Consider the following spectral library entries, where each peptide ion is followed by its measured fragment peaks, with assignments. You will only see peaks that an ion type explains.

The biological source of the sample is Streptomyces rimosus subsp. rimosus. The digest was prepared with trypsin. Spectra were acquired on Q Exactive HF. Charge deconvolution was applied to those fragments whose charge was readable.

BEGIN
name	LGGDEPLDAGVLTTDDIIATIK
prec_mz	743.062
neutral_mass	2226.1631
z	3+
         n       mass norm. int.      label
         1    171.113         10        b2+
         2    187.145         11 int. LT-CO
         3    215.140         11    int. LT
         4    260.198         11        y2+
         5    326.172         32   int. PLD
         6    343.163         16        b4+
         7    359.121         11  int. GGDE
         8    361.246         26        y3+
         9    397.209         12  int. PLDA
        10    432.283         43        y4+
        11    433.158         11  int. TTDD
        12    472.205         20        b5+
        13    545.368         34        y5+
        14    553.300         19 int. PLDAGV
        15    658.452         19        y6+
        16    682.342         13        b7+
        17    773.481         30        y7+
        18    797.369         34        b8+
        19    868.405         12        b9+
        20    888.509         59        y8+
        21    907.418         22   b10-H2O+
        22    925.430         78       b10+
        23    989.554         82        y9+
        24   1006.487         17   b11-H2O+
        25   1024.497         57       b11+
        26   1090.602        100       y10+
        27   1185.677         19   y11-H2O+
        28   1203.686         42       y11+
END
Chance of being right: 99%

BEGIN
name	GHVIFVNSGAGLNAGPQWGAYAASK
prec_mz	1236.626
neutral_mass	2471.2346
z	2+
         n       mass norm. int.      label
         1    195.088         59        b2+
         2    234.146          7        y2+
         3    294.157        100        b3+
         4    305.183         11        y3+
         5    376.221         14        y4+
         6    379.248          7        a4+
         7    407.241         38        b4+
         8    526.316         11        a5+
         9    539.287         21        y5+
        10    554.311         38        b5+
        11    610.322          8        y6+
        12    625.386          9        a6+
        13    653.380         35        b6+
        14    667.344         32        y7+
        15    767.422         11        b7+
        16    853.422         14        y8+
        17    982.515         12       b10+
        18   1078.534         27       y10+
        19   1135.558         38       y11+
        20   1152.619         11       b12+
        21   1206.593         22       y12+
        22   1266.670          7       b13+
        23   1320.641         28       y13+
        24   1337.701         12       b14+
        25   1394.719          9       b15+
        26   1490.744         24       y15+
        27   1561.782          7       y16+
        28   1618.806         27       y17+
        29   1705.832         18       y18+
        30   1802.863         10   y19-NH3+
        31   1819.882         15       y19+
        32   1820.874         22   y19+ 13C
        33   1918.958          9       y20+
        34   2179.101         17       y22+
END
Chance of being right: 99%

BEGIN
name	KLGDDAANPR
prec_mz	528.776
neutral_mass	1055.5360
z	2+
         n       mass norm. int.      label
         1     84.082        100 imm. K-NH3
         2     86.097         11   imm. L/I
         3    101.108         13        a1+
         4    112.087          5 imm. R-NH3
         5    158.092          5    y1-NH3+
         6    175.120         29        y1+
         7    224.176          5    b2-H2O+
         8    242.188          7        b2+
         9    255.146         14    y2-NH3+
        10    272.172          7        y2+
        11    457.254          6        y4+
        12    511.260          9    b5-H2O+
        13    643.320         16        y6+
        14    758.340          5        y7+
        15    785.382         13        b8+
        16    815.366         75        y8+
        17    928.450         48        y9+
END
Chance of being right: 98%

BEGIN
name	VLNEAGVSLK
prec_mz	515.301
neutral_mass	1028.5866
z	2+
         n       mass norm. int.      label
         1     72.082         88     imm. V
         2     84.045          4 imm. E-H2O
         3     84.082          5 imm. K-NH3
         4     86.097        100   imm. L/I
         5     87.056          6     imm. N
         6    102.056          5     imm. E
         7    129.103         14    y1-H2O+
         8    147.113         11        y1+
         9    185.165         73        a2+
        10    213.160         23        b2+
        11    216.099          4 int. NE-CO
        12    228.135          5    int. LN
        13    244.094          9    int. NE
        14    260.198          4        y2+
        15    315.132          4   int. NEA
        16    347.231         19        y3+
        17    372.152          6  int. NEAG
        18    503.321         15        y5+
        19    574.364         21        y6+
        20    703.402         12        y7+
        21    800.419          8    y8-NH3+
        22    817.444         54        y8+
        23    930.531         11        y9+
END
Chance of being right: 99%

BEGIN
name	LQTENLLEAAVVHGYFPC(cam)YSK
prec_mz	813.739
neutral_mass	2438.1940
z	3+
         n       mass norm. int.      label
         1    225.124         34    b2-NH3+
         2    234.146         18        y2+
         3    242.151         70        b2+
         4    345.141         25   int. TEN
         5    458.227         27  int. TENL
         6    569.258         20    b5-NH3+
         7    654.293        100        y5+
         8    801.359         28        y6+
         9    923.482         22    b8-H2O+
        10   1158.508         33        y9+
        11   1257.572         49       y10+
        12   1356.650         35       y11+
        13   1427.685         36       y12+
        14   1498.719         47       y13+
        15   1627.771         21       y14+
        16   1740.852         18       y15+
END
Chance of being right: 99%